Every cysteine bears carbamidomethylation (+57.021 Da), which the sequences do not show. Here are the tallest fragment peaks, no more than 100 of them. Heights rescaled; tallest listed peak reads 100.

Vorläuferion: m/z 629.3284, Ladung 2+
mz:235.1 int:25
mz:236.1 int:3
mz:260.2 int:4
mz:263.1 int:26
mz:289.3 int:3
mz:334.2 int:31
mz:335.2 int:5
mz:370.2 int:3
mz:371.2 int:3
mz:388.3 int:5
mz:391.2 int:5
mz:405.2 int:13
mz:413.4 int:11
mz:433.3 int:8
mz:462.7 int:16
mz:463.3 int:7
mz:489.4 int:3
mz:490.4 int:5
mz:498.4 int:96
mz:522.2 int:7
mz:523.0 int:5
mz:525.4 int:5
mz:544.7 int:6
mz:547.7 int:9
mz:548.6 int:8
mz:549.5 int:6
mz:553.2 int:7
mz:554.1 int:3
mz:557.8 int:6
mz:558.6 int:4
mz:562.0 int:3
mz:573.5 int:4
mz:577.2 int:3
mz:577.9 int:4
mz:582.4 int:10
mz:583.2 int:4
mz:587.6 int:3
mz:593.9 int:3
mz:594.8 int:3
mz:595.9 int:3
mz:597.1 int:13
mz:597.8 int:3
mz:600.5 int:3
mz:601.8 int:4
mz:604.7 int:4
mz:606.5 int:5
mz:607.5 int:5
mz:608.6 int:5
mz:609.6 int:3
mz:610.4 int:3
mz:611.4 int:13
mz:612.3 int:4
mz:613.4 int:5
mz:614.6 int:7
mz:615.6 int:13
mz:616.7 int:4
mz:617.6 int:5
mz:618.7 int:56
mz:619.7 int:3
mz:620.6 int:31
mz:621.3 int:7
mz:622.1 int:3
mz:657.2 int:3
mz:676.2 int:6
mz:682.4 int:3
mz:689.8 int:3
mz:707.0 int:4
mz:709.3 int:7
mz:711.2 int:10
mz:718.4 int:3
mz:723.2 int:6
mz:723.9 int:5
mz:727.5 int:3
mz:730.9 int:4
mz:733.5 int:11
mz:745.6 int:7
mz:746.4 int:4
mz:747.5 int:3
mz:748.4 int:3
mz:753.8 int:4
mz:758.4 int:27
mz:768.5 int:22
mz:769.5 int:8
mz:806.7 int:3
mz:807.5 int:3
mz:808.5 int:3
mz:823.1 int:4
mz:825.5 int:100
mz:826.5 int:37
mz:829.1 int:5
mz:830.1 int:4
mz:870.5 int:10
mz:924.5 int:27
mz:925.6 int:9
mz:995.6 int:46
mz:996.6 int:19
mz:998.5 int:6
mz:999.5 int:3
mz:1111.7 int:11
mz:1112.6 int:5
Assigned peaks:
260.2 y2 +LK
388.3 y3 +Q
525.4 y4 +H
582.4 y5 +G
768.5 y7 +GE
825.5 y8 +G
413.4 y8++
924.5 y9 +V
462.7 y9++
995.6 y10 +A
498.4 y10++
263.1 b2 +YV
334.2 b3 +A
433.3 b4 +V
490.4 b5 +G
733.5 b8 +GEG
870.5 b9 +H
998.5 b10 +Q
1111.7 b11 +L
807.5 y8-H2O
235.1 a2
405.2 a4
620.6 prec-H2O++
583.2 y5 13C
769.5 y7 13C
826.5 y8 13C
925.6 y9 13C
996.6 y10 13C
999.5 b10 13C
1112.6 b11 13C
Top hit: YVAVGGEGHQLK
Confidence: 0.99
Share of listed intensity explained: 60%
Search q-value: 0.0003
Protein: Uncharacterized protein (CHLRE_17g718650v5, A0A2K3CQ53)

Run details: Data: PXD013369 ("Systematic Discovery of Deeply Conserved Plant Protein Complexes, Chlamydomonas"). Species sampled: Chlamydomonas reinhardtii. Sample conditions: run type: fraction series; strain: UTEX 2337 (cell wall-less); material: whole cells; extract: nuclear extract (CelLytic PN kit); method: size exclusion fractionation (BioSep-SEC-s4000), Orbitrap Fusion; fraction: 34. Peptides were produced with trypsin as the protease. Fragment masses are of low resolution, good to about 0.5 m/z.